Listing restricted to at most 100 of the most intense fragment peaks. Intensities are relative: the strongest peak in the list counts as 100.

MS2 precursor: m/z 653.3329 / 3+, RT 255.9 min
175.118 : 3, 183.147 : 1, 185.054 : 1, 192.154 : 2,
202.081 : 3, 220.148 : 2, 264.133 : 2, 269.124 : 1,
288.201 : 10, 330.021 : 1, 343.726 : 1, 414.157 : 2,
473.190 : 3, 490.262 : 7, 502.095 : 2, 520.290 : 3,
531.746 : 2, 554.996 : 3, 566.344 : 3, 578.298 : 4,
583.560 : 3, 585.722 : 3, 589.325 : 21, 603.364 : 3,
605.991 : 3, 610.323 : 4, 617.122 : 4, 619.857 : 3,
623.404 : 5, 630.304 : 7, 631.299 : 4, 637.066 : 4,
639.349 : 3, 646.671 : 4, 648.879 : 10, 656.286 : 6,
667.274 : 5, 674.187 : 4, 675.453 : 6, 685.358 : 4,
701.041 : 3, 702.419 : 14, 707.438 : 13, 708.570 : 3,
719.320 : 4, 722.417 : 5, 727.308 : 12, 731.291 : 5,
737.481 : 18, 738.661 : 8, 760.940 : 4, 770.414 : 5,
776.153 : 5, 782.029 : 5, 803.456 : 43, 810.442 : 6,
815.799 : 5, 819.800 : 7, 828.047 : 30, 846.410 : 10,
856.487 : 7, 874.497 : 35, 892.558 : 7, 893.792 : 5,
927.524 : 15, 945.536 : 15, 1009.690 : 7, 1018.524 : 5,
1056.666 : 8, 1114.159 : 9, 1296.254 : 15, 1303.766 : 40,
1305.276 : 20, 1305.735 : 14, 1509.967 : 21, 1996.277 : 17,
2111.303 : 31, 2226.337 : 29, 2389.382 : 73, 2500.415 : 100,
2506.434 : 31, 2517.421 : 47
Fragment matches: y7 (803.456); y8 (874.497); y5 (589.325); y9-18 (927.524); y9 (945.536); y6 (702.419); b7 (727.308); y2 (288.201); y4 (490.262); y8-18 (856.487); b6 (656.286); b2 (202.081); y1 (175.118); b4 (414.157); b2-17 (185.054)
Suggested sequence: NSDPLEAGTQAATLVSDIR
ID confidence: 99%
PTMs: none
Chemical formula: C81H136N24O32
Monoisotopic mass: 1956.9752 Da
Mass error: +0.8 ppm
Share of listed intensity explained: 21%
Bonds covered: 12 of 18
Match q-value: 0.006
From protein: Tr-type G domain-containing protein (LOC112288325, A9SYQ2)
Location: 806-824
Species: Physcomitrium patens
Observed mass: 1956.977 Da
Stretches of unproven order: N1-S2, D3-P4, L5-E6, G8-Q10, S16-D17

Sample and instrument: The sample derives from Physcomitrium patens. The digest was prepared with trypsin. Recorded on LTQ Orbitrap Velos.